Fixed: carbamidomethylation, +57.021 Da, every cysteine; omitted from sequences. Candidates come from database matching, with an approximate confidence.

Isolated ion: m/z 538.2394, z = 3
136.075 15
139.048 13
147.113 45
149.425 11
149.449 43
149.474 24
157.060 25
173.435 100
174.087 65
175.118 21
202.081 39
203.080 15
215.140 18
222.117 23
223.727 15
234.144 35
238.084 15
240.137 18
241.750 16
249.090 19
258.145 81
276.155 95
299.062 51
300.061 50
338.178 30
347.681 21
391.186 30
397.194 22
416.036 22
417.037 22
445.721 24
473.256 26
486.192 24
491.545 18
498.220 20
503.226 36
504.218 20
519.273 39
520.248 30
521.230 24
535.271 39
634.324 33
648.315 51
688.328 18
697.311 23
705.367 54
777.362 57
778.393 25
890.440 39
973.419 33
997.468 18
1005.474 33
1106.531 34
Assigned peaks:
276.155 y2
258.145 y2-H2O
174.087 a2
777.362 y6
648.315 y5
147.113 y1
202.081 b2
519.273 y4
890.440 y7
1106.531 y9
1005.474 y8
391.186 y3
445.721 y7++
697.311 y12-H2O++
Shortlist:
  NSGTM[Oxidation]TDIEEKDEK - 0.99
Mods: oxidation on M5
Molecular formula: C63H105N17O30S
Calculated mass: 1611.6934 Da
Cleavages seen: 10 of 13
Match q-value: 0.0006
From protein: Fusobacterium outer membrane protein family (HMPREF0397_1154, D5RD69)
Measured neutral mass: 1611.696 Da

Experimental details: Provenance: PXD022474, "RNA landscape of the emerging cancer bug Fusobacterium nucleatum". Sample from Fusobacterium nucleatum subsp. nucleatum ATCC 23726. The sample: strain: ATCC 23726. Cleavage enzyme: trypsin. Run on Orbitrap Fusion, fragmented with HCD.